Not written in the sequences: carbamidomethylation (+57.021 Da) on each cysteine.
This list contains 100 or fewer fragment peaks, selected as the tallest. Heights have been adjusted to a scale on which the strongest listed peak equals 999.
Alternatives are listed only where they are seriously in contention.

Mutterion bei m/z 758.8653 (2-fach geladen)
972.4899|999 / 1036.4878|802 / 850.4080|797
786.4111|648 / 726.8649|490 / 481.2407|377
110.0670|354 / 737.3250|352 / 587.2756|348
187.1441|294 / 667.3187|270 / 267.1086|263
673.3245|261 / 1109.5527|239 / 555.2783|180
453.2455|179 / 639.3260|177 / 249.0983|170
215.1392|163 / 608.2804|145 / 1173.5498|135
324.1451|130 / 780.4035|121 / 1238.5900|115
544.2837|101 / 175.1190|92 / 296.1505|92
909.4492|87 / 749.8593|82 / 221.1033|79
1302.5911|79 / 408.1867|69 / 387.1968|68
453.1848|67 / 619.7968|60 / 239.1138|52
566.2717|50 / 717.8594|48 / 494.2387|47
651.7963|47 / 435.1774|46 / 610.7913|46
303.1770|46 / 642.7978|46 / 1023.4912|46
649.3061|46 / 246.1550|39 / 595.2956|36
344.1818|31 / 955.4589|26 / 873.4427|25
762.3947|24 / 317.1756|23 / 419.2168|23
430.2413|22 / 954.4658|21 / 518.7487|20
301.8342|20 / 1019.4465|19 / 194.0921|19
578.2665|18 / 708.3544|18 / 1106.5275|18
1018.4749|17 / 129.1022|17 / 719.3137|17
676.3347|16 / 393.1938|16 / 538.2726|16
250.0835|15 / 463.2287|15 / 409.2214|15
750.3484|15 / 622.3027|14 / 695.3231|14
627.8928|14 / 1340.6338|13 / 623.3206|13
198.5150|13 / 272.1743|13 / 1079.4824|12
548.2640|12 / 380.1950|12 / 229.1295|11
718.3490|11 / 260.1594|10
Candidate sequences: {"TLEHWLENTM(ox)AR": "almost certain, 99%"}
Theoretical neutral mass: 1515.7140 Da
Intensity explained: 89%
Backbone bonds with an ion: 10 of 11
Species: Sordaria macrospora
Residues the ladder does not order: T1-L2
Matched peaks: 175.1190 y(1), 187.1441 a(2), 215.1392 b(2), 229.1295 y(2)-NH3, 239.1138 int(EH-CO), 246.1550 y(2), 249.0983 int(EH-H2O), 267.1086 int(EH), 296.1505 int(HW-CO), 324.1451 int(HW), 344.1818 b(3), 380.1950 int(LEH), 393.1938 y(3), 430.2413 y(4)-CH4SO, 435.1774 int(EHW-H2O), 453.1848 int(EHW), 453.2455 a(4), 463.2287 b(4)-H2O, 481.2407 b(4), 494.2387 y(4), 518.7487 y(8)^2, 544.2837 y(5)-CH4SO, 555.2783 y(9)-CH4SO^2, 566.2717 int(LEHW), 578.2665 y(9)-H2O^2, 587.2756 y(9)^2, 608.2804 y(5), 619.7968 y(10)-CH4SO^2, 639.3260 a(5), 642.7978 y(10)-H2O^2, 649.3061 b(5)-H2O, 651.7963 y(10)^2, 667.3187 b(5), 673.3245 y(6)-CH4SO, 719.3137 y(6)-H2O, 726.8649 prec-CH4SO^2, 737.3250 y(6), 749.8593 prec-H2O^2, 750.3484 prec-NH3^2, 762.3947 b(6)-H2O, 780.4035 b(6), 786.4111 y(7)-CH4SO, 850.4080 y(7), 909.4492 b(7), 972.4899 y(8)-CH4SO, 1018.4749 y(8)-H2O, 1023.4912 b(8), 1036.4878 y(8), 1106.5275 b(9)-H2O, 1109.5527 y(9)-CH4SO, 1173.5498 y(9), 1238.5900 y(10)-CH4SO, 1302.5911 y(10)

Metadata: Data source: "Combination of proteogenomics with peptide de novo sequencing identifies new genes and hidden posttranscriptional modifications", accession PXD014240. Species of origin: Sordaria macrospora. enzyme=trypsin.